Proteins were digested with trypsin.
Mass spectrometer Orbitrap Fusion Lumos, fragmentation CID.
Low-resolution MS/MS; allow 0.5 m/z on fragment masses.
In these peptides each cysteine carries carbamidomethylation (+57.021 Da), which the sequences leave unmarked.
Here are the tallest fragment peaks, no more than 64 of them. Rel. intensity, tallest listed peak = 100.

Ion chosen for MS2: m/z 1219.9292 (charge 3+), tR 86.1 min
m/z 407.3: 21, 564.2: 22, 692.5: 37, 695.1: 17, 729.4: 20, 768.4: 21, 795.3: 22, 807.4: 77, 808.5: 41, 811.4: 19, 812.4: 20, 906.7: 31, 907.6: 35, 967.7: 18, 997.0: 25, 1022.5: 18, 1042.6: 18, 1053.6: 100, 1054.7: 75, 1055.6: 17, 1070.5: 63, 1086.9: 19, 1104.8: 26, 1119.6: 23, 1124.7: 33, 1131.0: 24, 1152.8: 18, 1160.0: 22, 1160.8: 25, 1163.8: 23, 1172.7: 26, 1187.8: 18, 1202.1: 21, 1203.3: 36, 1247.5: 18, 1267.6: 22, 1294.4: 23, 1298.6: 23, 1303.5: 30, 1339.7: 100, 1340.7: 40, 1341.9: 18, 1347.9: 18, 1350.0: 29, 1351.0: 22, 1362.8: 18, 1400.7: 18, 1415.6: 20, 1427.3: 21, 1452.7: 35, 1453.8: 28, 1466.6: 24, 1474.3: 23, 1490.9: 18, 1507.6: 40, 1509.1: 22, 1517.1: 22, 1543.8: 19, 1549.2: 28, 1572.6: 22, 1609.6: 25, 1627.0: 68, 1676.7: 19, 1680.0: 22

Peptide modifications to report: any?
No, nothing to report.

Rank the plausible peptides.
VIASAMANAEQTEGLRGDDLYISQAFVDEGVTMR
Certainty: 0.99
Not ruled out: none

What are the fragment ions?
y12 1339.7
y9 1053.6
y7 807.4
y9 isotope 1054.7
y7 isotope 808.5
y27++ 1507.6
y12 isotope 1340.7
y6 692.5
y13 1452.7
y10 1124.7
y8 906.7
b25++ 1303.5
y13 isotope 1453.8
b25-H2O++ 1294.4
b24++ 1267.6
y3 407.3
y25++ 1415.6
y19++ 1086.9
b32++ 1676.7
b12 1187.8
y24-H2O++ 1341.9
y26+++ 967.7